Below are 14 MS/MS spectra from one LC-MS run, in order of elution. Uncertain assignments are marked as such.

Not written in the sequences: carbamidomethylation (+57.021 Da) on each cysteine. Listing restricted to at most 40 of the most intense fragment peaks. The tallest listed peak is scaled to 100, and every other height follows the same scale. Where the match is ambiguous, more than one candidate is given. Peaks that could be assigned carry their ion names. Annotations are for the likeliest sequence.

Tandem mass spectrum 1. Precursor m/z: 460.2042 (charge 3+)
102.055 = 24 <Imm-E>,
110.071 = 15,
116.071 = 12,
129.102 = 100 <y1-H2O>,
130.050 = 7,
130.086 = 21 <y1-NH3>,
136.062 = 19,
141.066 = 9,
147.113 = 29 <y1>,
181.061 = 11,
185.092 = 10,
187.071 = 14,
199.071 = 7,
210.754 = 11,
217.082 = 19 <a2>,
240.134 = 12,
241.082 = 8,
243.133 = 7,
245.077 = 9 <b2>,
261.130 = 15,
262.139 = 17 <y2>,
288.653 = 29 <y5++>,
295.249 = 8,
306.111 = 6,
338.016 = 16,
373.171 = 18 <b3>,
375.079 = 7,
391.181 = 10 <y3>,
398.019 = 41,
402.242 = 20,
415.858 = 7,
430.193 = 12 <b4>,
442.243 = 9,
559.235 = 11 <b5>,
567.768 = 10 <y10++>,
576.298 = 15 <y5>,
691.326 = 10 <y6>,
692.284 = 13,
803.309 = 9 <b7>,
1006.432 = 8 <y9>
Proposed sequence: DEKGEEDGKEDK (confidence 0.99)
Bonds covered: 9 of 11

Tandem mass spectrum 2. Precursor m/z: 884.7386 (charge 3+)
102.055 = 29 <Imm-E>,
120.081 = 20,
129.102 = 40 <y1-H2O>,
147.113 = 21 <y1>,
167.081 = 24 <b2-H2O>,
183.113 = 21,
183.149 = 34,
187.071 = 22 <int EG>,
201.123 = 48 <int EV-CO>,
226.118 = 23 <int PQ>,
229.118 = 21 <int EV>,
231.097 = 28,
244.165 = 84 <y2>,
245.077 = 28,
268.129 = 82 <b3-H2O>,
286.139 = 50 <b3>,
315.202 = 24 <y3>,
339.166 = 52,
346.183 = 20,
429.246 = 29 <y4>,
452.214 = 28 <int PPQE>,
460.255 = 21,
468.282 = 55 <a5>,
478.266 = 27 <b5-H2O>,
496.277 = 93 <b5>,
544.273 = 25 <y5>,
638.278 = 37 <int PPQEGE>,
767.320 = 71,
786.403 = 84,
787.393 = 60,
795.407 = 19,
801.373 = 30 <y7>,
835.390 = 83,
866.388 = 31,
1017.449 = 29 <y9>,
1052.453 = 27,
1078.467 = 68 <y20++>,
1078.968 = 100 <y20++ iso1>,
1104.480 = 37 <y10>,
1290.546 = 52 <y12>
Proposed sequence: PSTPIPPQEGEEVGESSEEQDNAPK isolated at M+1 (confidence 0.90)
Bonds covered: 11 of 24

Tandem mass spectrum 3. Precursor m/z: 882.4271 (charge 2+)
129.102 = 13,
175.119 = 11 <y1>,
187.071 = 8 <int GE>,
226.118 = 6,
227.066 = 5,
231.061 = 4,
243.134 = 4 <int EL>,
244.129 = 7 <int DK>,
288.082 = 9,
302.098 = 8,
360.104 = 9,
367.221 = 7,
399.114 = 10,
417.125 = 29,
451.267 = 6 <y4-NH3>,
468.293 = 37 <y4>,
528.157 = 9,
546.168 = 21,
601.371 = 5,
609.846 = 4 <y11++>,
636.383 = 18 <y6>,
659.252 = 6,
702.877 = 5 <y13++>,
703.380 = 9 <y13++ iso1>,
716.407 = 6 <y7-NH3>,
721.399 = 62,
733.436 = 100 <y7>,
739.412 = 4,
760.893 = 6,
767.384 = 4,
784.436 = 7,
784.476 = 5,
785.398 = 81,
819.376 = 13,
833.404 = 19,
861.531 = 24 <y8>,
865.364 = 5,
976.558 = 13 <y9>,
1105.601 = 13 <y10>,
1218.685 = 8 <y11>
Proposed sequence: (carb)-SDNGELEDKPPAPPVR (confidence 0.90)
Bonds covered: 9 of 15

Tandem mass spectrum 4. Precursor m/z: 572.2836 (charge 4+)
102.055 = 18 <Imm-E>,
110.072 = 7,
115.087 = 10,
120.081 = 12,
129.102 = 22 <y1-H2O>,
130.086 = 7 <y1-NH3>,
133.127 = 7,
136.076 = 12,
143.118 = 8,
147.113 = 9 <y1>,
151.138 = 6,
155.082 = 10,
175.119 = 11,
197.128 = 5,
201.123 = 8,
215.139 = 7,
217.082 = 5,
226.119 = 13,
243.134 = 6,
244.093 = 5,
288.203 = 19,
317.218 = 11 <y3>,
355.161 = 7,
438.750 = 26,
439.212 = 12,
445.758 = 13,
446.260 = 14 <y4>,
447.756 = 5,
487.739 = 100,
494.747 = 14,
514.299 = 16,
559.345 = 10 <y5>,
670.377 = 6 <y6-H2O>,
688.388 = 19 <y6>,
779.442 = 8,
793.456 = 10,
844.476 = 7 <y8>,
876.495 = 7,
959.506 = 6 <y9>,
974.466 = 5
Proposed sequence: IKNENTEGSPQEDGVELEGLK (confidence 0.90)
Bonds covered: 7 of 20

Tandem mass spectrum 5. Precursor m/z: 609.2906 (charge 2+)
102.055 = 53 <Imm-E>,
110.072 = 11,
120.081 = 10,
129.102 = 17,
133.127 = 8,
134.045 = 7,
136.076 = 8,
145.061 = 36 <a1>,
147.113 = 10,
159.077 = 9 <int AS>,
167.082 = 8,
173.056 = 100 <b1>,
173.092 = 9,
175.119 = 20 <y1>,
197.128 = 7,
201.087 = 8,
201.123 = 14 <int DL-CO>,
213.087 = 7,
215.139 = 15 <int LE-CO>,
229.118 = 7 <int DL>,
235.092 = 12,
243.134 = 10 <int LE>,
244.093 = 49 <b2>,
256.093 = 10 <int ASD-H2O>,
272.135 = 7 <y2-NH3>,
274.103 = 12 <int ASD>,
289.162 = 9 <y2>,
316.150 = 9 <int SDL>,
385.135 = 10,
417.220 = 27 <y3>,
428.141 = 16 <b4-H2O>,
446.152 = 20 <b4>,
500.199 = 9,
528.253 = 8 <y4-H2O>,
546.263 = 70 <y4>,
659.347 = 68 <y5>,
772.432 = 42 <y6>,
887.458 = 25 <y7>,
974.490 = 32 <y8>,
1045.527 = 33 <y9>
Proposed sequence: (carb)-EASDLLEQNR (confidence 0.99)
Bonds covered: 9 of 9

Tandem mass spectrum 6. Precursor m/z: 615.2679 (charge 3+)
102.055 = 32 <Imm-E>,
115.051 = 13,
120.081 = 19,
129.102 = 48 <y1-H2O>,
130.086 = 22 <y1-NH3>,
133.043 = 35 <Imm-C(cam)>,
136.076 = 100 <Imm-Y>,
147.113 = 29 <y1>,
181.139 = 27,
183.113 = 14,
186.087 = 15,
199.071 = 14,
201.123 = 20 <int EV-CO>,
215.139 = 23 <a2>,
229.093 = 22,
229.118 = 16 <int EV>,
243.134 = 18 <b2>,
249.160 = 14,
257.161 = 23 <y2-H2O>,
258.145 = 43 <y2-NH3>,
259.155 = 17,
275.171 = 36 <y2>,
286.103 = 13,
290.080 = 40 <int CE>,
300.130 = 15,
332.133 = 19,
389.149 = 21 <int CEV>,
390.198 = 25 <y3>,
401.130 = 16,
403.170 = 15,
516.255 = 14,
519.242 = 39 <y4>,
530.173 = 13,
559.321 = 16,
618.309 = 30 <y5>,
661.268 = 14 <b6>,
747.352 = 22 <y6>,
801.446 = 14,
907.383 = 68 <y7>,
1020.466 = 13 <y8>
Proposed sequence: IEDSDTYICEVEDQK (confidence 0.99)
Bonds covered: 10 of 14

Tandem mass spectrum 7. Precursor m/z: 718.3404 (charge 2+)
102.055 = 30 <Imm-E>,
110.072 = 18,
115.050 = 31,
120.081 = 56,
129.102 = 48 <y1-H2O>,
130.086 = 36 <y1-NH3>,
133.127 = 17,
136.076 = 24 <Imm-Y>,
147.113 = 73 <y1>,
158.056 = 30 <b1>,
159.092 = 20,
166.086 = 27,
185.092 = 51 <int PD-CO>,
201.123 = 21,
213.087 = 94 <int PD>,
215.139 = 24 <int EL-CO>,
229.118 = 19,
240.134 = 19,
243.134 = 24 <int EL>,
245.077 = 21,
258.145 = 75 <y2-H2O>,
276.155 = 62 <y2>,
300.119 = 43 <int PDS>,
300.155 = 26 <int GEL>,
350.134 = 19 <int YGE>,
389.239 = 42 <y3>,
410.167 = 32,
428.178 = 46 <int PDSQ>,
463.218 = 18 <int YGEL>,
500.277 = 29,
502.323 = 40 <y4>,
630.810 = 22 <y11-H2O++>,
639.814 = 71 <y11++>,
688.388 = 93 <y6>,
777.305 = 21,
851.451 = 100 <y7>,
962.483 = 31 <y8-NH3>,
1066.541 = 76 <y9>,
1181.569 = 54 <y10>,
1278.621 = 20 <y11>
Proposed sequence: (carb)-NPDSQYGELIEK (confidence 0.99)
Bonds covered: 9 of 11

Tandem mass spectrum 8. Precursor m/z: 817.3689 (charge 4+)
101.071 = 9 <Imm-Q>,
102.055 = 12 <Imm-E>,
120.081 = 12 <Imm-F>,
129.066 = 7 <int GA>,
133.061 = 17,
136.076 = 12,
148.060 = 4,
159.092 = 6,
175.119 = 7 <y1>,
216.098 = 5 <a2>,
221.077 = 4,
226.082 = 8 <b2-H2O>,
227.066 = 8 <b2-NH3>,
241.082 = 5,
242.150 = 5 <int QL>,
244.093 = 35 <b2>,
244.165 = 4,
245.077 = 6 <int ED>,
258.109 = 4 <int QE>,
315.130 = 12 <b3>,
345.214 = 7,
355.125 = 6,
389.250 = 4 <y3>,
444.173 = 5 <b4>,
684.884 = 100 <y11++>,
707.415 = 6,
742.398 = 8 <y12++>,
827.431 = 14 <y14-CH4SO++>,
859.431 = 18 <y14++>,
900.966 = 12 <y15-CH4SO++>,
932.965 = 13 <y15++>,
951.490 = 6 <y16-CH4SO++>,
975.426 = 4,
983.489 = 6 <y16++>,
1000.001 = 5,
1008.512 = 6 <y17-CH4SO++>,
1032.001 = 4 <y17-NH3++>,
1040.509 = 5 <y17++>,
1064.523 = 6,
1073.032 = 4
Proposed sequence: DQAENEDGAQENTFSM(ox)DPQLERQVETIR (confidence 0.90)
Bonds covered: 11 of 27

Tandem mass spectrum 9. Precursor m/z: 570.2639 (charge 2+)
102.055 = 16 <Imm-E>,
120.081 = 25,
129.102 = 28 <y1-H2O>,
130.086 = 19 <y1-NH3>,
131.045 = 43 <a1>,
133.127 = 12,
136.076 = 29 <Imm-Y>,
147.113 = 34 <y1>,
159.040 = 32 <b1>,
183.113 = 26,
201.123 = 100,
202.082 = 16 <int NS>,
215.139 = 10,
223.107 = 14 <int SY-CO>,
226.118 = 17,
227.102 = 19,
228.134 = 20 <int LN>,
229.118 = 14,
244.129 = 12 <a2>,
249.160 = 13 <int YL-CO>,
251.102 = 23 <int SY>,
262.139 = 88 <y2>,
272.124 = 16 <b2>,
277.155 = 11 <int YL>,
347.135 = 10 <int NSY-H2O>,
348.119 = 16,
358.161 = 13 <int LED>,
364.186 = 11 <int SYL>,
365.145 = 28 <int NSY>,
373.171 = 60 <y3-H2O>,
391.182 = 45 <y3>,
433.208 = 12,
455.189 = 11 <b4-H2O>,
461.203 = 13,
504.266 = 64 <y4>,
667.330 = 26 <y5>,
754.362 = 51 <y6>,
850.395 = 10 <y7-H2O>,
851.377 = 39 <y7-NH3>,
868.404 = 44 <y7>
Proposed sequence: (carb)-DLNSYLEDK (confidence 0.99)
Bonds covered: 8 of 8

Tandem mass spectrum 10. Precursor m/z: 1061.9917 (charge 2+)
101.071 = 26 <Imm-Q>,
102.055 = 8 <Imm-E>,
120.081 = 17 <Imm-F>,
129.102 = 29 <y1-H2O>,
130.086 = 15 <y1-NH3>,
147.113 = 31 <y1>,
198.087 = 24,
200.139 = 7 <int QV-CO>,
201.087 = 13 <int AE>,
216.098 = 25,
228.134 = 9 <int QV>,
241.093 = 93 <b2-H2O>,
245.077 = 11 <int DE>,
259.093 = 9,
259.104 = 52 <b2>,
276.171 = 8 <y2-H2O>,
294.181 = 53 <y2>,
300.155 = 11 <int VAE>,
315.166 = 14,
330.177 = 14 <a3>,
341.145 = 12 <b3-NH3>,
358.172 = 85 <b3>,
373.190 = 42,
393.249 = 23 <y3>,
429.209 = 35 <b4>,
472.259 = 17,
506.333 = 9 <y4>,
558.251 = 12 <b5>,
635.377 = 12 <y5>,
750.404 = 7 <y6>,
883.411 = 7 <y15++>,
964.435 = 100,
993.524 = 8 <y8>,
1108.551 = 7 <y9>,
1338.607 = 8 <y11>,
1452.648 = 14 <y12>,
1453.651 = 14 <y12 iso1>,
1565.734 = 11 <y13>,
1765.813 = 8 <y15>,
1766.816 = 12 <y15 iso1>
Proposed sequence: (carb)-SQVAELNDDDKDDEIVFK (confidence 0.99)
Bonds covered: 14 of 17

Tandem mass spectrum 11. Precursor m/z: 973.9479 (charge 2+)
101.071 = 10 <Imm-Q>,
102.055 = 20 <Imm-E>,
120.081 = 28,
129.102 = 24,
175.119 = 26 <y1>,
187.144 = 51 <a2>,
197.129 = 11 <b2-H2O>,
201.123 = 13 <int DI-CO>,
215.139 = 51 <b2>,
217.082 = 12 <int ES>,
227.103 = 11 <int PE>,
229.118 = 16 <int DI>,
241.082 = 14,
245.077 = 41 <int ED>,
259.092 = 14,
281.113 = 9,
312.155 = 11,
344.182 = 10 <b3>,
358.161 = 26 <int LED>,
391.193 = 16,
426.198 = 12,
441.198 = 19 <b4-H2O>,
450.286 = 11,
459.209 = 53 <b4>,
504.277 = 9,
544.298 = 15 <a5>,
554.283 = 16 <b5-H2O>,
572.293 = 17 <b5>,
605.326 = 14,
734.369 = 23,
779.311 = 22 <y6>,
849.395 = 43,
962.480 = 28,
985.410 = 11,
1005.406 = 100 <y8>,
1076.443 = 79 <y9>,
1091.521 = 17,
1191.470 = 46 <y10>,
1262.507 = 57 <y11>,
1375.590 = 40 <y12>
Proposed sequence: TLEDILADAPESQN(deam)NCR (confidence 0.40); alternatively TLEDILADAPESQ(deam)NNCR (confidence 0.40); alternatively TLEDILADAPESQNN(deam)CR (confidence 0.10)

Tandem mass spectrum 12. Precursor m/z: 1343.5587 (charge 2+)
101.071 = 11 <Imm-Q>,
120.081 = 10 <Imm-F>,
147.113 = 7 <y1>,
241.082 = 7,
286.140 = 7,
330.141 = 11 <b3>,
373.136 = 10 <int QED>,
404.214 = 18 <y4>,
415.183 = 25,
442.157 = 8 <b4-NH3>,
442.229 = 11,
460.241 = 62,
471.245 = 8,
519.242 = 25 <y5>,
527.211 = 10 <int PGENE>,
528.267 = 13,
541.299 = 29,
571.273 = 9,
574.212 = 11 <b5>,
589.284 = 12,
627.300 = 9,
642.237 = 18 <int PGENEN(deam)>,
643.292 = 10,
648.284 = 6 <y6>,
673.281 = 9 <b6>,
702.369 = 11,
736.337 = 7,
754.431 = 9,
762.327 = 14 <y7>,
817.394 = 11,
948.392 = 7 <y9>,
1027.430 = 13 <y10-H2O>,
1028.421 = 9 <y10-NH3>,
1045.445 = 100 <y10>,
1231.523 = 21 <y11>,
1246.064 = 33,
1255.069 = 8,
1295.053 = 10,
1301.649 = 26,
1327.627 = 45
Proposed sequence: NSQEDVFYEDDIWPGENEN(deam)GAEK (confidence 0.99)
Bonds covered: 11 of 22

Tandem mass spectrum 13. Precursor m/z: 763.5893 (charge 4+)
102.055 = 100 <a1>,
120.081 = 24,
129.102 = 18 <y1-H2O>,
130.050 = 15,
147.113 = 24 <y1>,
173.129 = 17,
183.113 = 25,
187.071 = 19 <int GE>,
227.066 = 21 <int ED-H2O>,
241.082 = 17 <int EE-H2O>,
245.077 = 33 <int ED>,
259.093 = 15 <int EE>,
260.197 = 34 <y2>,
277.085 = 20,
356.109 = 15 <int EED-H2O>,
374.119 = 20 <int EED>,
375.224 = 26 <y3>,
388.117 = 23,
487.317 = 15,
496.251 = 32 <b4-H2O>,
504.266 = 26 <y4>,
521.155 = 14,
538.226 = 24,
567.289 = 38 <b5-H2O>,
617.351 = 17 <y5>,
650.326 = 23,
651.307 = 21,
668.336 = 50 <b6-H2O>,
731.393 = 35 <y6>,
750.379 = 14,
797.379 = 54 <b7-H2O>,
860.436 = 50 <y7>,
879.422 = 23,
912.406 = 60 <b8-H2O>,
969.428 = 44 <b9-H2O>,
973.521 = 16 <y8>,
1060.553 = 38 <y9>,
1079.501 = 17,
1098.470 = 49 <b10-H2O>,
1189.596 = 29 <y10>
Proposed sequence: Q(deam)VERATEDGEEDEEMIESIENLEDLK (confidence 0.85)
Bonds covered: 10 of 25

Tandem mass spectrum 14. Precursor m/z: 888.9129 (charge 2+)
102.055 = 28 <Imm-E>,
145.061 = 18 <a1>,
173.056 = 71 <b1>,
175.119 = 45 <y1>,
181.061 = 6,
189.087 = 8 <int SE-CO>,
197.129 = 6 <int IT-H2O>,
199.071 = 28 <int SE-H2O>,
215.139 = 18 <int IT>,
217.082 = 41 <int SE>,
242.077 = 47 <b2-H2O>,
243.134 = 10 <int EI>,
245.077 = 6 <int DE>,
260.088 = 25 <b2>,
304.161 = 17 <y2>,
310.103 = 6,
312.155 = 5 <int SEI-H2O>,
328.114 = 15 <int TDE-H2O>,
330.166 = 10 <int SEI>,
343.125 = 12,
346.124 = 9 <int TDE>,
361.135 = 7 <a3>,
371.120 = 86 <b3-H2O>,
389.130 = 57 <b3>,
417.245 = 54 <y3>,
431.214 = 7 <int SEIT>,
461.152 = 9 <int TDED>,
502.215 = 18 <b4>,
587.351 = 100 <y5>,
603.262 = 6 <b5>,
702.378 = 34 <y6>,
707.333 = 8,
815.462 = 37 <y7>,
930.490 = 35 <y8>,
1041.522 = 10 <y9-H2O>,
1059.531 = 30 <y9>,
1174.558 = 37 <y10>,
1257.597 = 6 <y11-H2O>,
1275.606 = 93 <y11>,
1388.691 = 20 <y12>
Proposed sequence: (carb)-ESEITDEDIDGILER (confidence 0.99)
Bonds covered: 13 of 14

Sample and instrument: Source organism: Homo sapiens. Conditions of this sample: material: T lymphocyte nuclei; extract: TiO2 phosphopeptide enrichment; silac mix: resting vs IL-2 stimulated 5 min. The proteins underwent trypsin digestion. The fragments were produced by HCD.